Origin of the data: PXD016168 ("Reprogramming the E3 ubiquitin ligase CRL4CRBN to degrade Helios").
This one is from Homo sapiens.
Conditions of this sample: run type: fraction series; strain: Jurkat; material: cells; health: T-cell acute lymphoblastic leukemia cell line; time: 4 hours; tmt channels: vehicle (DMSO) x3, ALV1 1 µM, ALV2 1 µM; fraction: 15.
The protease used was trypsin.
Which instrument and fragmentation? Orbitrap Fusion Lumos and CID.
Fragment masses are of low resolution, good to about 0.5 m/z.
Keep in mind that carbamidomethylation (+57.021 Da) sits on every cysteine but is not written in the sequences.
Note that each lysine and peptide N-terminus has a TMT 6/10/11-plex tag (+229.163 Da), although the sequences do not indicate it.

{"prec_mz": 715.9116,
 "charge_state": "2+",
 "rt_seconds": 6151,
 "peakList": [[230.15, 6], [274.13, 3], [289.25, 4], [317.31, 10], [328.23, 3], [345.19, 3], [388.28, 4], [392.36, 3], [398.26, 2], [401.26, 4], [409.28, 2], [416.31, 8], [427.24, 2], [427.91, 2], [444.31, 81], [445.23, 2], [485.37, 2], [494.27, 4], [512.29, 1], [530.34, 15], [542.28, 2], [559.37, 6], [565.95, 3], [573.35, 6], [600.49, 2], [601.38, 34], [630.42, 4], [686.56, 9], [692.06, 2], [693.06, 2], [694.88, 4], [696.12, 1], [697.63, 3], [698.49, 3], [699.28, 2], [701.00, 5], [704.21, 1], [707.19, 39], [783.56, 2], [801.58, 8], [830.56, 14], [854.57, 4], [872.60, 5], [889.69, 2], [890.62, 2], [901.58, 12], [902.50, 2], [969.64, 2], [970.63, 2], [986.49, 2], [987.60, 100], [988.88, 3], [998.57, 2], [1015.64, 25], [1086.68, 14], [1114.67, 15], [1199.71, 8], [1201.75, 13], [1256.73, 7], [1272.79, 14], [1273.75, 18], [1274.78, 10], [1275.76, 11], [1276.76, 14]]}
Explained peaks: 345.19 [y3 +LGR], 444.31 [y4 +V], 559.37 [y5 +D], 630.42 [y6 +A], 830.56 [y8 +LS], 901.58 [y9 +A], 1015.64 [y10 +N], 1114.67 [y11 +V], 317.31 [b1 +S], 416.31 [b2 +V], 530.34 [b3 +N], 601.38 [b4 +A], 801.58 [b6 +LS], 872.60 [b7 +A], 987.60 [b8 +D], 1086.68 [b9 +V], 1199.71 [b10 +L], 1256.73 [b11 +G], 328.23 [y3-NH3], 998.57 [y10-NH3], 398.26 [b2-H2O], 783.56 [b6-H2O], 854.57 [b7-H2O], 969.64 [b8-H2O], 289.25 [a1], 388.28 [a2], 573.35 [a4], 686.56 [a5], 707.19 [prec-H2O++], 445.23 [y4 isotope], 902.50 [y9 isotope]
Best hit: SVNALSADVLGR - 99%
Modified residues: only the fixed ones | Elemental formula: C58[13C]4H108N17[15N]O20 | Share of listed intensity explained: 75% | Peptide ends: one end was not made by the enzyme | Residues the ladder does not order: L5-S6